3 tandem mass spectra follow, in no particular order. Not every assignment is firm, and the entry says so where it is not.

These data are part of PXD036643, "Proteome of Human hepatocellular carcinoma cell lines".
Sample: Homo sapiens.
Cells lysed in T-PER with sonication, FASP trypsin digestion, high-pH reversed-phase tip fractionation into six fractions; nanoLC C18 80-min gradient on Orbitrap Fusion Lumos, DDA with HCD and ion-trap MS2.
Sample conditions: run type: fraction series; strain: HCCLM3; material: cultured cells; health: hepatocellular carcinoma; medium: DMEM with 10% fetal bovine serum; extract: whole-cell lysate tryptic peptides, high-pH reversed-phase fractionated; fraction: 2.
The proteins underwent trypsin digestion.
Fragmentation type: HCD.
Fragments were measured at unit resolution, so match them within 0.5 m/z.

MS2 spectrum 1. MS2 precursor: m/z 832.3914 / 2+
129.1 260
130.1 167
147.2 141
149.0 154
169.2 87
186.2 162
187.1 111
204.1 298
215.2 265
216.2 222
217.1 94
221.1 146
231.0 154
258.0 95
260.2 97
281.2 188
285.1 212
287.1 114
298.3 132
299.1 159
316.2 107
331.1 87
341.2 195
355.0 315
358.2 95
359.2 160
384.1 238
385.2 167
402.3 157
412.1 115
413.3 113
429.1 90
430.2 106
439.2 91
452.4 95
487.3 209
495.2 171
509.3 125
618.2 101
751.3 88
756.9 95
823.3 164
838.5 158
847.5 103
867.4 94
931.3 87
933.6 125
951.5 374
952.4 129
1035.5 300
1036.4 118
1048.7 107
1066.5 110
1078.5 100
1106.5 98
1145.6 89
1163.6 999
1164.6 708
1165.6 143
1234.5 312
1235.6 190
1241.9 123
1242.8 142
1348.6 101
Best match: unidentified

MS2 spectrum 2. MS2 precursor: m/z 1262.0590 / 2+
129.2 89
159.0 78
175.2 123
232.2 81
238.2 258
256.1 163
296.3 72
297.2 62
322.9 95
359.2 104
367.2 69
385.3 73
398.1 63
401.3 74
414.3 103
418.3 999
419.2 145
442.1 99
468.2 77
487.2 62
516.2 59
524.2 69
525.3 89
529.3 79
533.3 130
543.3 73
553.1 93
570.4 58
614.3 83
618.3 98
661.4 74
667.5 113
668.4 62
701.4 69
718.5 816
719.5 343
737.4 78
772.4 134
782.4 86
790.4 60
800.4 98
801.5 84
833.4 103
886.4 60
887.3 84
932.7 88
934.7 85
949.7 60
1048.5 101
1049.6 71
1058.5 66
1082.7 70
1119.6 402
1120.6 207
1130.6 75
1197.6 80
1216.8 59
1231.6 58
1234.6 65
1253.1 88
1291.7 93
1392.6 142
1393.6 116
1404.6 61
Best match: KTEPSAWSQDTGDANTN(deam)GKDWGR via the M+1 peak
Conf.: strong
Calculated monoisotopic mass: 2521.1106 Da | Order not shown by the fragments: T2-E3, P4-S5, Q9-D10
Fragment assignments:
159.0,immonium W
175.2,y(1)+
232.2,y(2)+
359.2,b(3)+
401.3,y(3)-NH3+
418.3,y(3)+
419.2,y(3)+ isotope
516.2,y(4)-NH3+
525.3,b(5)-H2O+
533.3,y(4)+
543.3,b(5)+
614.3,b(6)+
661.4,y(5)+
701.4,y(6)-NH3+
718.5,y(6)+
719.5,y(6)+ isotope
772.4,a(7)+
782.4,b(7)-H2O+
800.4,b(7)+
833.4,y(7)+
887.3,b(8)+
934.7,y(8)+
1048.5,y(9)+
1049.6,y(9)+ isotope
1082.7,y(20)++
1119.6,y(10)+
1120.6,y(10)+ isotope
1130.6,b(10)+
1197.6,y(22)++
1231.6,b(11)+
1234.6,y(11)+
1291.7,y(12)+
1392.6,y(13)+
1393.6,y(13)+ isotope

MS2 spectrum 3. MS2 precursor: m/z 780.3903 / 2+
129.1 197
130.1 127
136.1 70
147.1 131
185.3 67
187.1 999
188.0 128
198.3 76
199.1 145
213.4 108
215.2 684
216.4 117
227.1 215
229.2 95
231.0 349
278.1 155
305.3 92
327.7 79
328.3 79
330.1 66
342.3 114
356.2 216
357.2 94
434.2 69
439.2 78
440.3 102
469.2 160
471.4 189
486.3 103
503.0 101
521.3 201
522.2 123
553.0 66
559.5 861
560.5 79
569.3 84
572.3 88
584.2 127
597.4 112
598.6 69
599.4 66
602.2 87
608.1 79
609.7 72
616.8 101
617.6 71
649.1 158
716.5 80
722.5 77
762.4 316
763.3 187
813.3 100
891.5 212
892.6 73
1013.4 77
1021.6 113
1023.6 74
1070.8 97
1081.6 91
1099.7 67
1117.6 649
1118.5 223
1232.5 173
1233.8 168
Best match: DVLDPEELKSESAK
Conf.: very strong
Calculated monoisotopic mass: 1558.7726 Da | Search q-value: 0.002 | Cleavage: one end was not made by the enzyme | Order not shown by the fragments: D1-V2, P5-E6, L8-K9, S12-A13
Fragment assignments:
129.1,y(1)-H2O+
147.1,y(1)+
187.1,a(2)+
215.2,b(2)+
305.3,y(3)+
328.3,b(3)+
434.2,y(4)+
521.3,y(5)+
559.5,y(10)++
616.8,y(11)++
762.4,y(7)+
763.3,y(7)+ isotope
891.5,y(8)+
892.6,y(8)+ isotope
1021.6,b(9)-H2O+
1099.7,y(10)-H2O+
1117.6,y(10)+
1118.5,y(10)+ isotope
1232.5,y(11)+